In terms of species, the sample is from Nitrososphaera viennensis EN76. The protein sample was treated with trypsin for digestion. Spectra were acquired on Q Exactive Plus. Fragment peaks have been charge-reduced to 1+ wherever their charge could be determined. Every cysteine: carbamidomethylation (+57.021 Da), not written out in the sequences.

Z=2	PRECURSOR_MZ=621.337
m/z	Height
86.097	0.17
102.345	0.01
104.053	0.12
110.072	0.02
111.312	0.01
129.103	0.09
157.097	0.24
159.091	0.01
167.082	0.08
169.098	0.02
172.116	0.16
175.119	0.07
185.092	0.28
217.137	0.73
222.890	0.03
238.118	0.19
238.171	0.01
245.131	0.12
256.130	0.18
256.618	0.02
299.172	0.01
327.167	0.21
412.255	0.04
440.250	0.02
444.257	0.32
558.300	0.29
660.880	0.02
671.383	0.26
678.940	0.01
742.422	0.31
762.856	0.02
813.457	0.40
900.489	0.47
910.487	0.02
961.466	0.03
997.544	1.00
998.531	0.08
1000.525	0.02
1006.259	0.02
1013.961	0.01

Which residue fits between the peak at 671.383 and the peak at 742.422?
Subtraction gives 71.039, which matches the residue mass of alanine (A) (71.037).

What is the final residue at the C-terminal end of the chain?
Arginine, i.e. R.

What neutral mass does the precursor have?
It comes to 1240.659 Da, via (m/z − 1.00728) × 2.

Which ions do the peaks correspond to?
y1 (175.119) | y4 (444.257) | y5 (558.300) | y6 (671.383) | y7 (742.422) | y8 (813.457) | y9 (900.489) | y10 (997.544) | b2 (245.131) | a2 (217.137) | internal PS-28 (157.097) | internal PS-18 (167.082) | internal PA (169.098) | internal PS (185.092) | internal PSA-18 (238.118) | internal PSA (256.130) | internal ALN (299.172) | internal PSAA (327.167) | internal PSAAL (440.250) | L/I immonium (86.097) | M immonium (104.053)

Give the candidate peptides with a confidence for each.
MLPSAALNPATR (99%)